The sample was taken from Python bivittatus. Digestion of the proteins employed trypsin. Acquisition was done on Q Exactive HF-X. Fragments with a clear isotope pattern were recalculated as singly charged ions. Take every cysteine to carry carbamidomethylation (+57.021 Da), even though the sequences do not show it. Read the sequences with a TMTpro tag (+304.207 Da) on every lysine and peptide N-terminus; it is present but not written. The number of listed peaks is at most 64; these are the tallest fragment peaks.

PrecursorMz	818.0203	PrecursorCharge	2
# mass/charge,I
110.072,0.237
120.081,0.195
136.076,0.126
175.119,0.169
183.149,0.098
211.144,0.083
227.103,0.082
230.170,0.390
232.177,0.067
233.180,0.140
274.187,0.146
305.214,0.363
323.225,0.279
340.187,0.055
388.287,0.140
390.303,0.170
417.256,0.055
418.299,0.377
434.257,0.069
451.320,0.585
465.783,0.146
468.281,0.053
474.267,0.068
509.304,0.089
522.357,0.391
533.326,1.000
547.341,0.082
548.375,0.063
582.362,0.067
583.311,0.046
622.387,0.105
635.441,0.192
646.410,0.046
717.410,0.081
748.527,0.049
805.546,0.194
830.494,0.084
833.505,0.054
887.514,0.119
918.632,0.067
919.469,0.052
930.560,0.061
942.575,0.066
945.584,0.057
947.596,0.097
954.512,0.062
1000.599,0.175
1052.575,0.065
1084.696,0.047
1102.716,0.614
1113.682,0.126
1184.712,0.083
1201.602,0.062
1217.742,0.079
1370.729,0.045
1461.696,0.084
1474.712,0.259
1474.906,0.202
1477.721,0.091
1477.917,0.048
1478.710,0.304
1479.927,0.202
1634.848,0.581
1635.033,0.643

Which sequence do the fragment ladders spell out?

Charge 2+ and m/z 818.0203 put the neutral mass of the precursor at 1634.026 Da.

Start at 19.018 (water plus a proton) and follow the y series from the C-terminus:
y1 451.320: +432.302 = K(+304.21)
y2 522.357: +71.037 = A
y3 635.441: +113.084 = L/I
y4 748.527: +113.086 = L/I
y5 805.546: +57.019 = G
y6 918.632: +113.086 = L/I
y8 1102.716: +184.084 = a gap (could be P + S, in either order)
y9 1217.742: +115.026 = D
Remaining mass between the last y ion and MH+: 417.29 = L/I with the terminal +304.21

Take a proton (1.007) as the start and read the b series from the N-terminus:
b1 418.299: +417.292 = L/I with the terminal +304.21
b2 533.326: +115.027 = D
b4 717.410: +184.084 = a gap (could be P + S, in either order)
b5 830.494: +113.084 = L/I
b6 887.514: +57.020 = G
b7 1000.599: +113.085 = L/I
b8 1113.682: +113.083 = L/I
b9 1184.712: +71.030 = A
(MH+ - H2O) less the final b ion: 432.31 = K(+304.21)

Partial sequence: LD[184.084]LGLLAK. Any L could be I.

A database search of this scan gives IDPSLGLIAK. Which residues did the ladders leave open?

184.084: PS, 184.085 by calculation
Whole peptide: calculated 1634.026 Da, measured 1634.026.

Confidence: very strong
Marked peaks: tag ion at 305.214; a1+ at 390.303; b1+ at 418.299; y1+ at 451.320; int PSLGL at 468.281; y2+ at 522.357; b2+ at 533.326; y3+ at 635.441; b4+ at 717.410; y4+ at 748.527; y5+ at 805.546; b5+ at 830.494; b6+ at 887.514; y6+ at 918.632; b7+ at 1000.599; y8-H2O+ at 1084.696; y8+ at 1102.716; b8+ at 1113.682; b9+ at 1184.712; y9+ at 1217.742; parent+ at 1635.033